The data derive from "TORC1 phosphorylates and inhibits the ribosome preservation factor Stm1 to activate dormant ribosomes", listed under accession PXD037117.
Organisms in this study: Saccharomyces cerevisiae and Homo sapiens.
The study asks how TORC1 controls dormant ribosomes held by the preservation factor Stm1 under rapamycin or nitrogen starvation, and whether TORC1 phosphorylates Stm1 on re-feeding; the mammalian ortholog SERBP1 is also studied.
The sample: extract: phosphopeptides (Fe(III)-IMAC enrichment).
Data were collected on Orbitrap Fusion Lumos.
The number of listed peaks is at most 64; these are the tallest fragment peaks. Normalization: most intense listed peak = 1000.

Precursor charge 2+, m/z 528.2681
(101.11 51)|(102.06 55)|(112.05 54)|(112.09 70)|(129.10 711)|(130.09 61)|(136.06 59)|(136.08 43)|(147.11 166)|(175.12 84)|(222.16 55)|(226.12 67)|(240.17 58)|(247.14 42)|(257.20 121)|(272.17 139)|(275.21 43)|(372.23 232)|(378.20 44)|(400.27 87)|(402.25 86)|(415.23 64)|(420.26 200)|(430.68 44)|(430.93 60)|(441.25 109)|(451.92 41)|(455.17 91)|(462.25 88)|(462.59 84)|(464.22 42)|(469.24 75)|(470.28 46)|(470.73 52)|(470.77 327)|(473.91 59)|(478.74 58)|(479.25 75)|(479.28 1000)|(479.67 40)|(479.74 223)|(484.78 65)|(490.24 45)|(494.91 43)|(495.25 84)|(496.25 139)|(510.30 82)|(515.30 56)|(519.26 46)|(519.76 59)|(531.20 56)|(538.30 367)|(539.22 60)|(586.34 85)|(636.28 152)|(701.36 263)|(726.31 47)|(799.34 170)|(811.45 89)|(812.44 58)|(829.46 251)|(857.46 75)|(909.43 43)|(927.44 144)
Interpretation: KKYPS[Phospho]PQK (99%)
Chemical formula: C45H75N12O15P
Calculated mass: 1054.5212 Da
Bonds covered: 6 of 7
Precursor neutral mass: 1054.522 Da
Residues whose order the peaks leave open: P6-Q7
Fragment matches: 101.11 a1 | 129.10 y1-H2O | 130.09 y1-NH3 | 136.08 Y immonium | 147.11 y1 | 226.12 int. PQ | 240.17 b2-NH3 | 257.20 b2 | 372.23 y3 | 402.25 b3-H2O | 415.23 y7-H3PO4 2+ | 420.26 b3 | 441.25 y4-H3PO4 | 464.22 y7 2+ | 479.28 precursor-H3PO4 2+ | 519.26 precursor-H2O 2+ | 519.76 precursor-NH3 2+ | 538.30 y5-H3PO4 | 539.22 y4 | 586.34 b5-H3PO4 | 636.28 y5 | 701.36 y6-H3PO4 | 799.34 y6 | 811.45 b7-H3PO4 | 812.44 b7-H3PO4 isotope | 829.46 y7-H3PO4 | 909.43 b7 | 927.44 y7